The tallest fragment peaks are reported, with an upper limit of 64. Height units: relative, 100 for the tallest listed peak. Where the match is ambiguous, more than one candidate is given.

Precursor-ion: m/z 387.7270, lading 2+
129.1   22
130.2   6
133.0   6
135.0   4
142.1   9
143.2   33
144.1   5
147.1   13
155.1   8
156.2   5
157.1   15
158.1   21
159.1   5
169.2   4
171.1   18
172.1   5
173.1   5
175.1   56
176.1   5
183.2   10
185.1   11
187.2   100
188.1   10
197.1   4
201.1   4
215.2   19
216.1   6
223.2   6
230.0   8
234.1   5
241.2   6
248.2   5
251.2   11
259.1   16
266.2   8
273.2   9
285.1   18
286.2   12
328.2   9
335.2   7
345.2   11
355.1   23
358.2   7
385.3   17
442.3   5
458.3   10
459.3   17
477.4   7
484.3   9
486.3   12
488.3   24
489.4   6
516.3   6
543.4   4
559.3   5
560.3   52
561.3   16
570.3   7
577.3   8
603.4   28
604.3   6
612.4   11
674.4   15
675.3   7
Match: TLTNGLR, 0.95
Chemical formula: C32H59N11O11; Monoisotopic mass: 773.4396 Da; Error: -0.1 ppm; Cleavages seen: 4 of 6; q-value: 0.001; Protein match: Thymidylate kinase (MSMEG_1873, A0QTK1); Position in protein: 15-21; Neutral mass: 773.439 Da; Stretches of unproven order: T1-L2, G5-L6
Matched peaks:
129.1   22 = unassigned
130.2   6 = unassigned
133.0   6 = unassigned
135.0   4 = unassigned
142.1   9 = unassigned
143.2   33 = unassigned
144.1   5 = unassigned
147.1   13 = unassigned
155.1   8 = unassigned
156.2   5 = unassigned
157.1   15 = y1-H2O
158.1   21 = y1-NH3
159.1   5 = unassigned
169.2   4 = unassigned
171.1   18 = unassigned
172.1   5 = unassigned
173.1   5 = unassigned
175.1   56 = y1
176.1   5 = unassigned
183.2   10 = unassigned
185.1   11 = unassigned
187.2   100 = a2
188.1   10 = unassigned
197.1   4 = b2-H2O
201.1   4 = unassigned
215.2   19 = b2
216.1   6 = unassigned
223.2   6 = unassigned
230.0   8 = unassigned
234.1   5 = unassigned
241.2   6 = unassigned
248.2   5 = unassigned
251.2   11 = unassigned
259.1   16 = unassigned
266.2   8 = unassigned
273.2   9 = unassigned
285.1   18 = unassigned
286.2   12 = unassigned
328.2   9 = y3-NH3 or y6-H2O^2+
335.2   7 = unassigned
345.2   11 = y3
355.1   23 = unassigned
358.2   7 = unassigned
385.3   17 = unassigned
442.3   5 = y4-NH3
458.3   10 = unassigned
459.3   17 = y4
477.4   7 = unassigned
484.3   9 = unassigned
486.3   12 = unassigned
488.3   24 = unassigned
489.4   6 = unassigned
516.3   6 = unassigned
543.4   4 = y5-NH3
559.3   5 = unassigned
560.3   52 = y5
561.3   16 = y5 iso1
570.3   7 = unassigned
577.3   8 = unassigned
603.4   28 = unassigned
604.3   6 = unassigned
612.4   11 = unassigned
674.4   15 = unassigned
675.3   7 = unassigned

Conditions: The sample was taken from Mycolicibacterium smegmatis. Experimental condition: material: whole cells; medium: Middlebrook 7H9; time: mid-exponential phase (OD600 0.8); genotype: nagA deletion mutant. Peptides were produced with trypsin as the protease. What were the spectra measured on? Orbitrap Fusion. The fragment scans are low resolution (about ±0.5 m/z).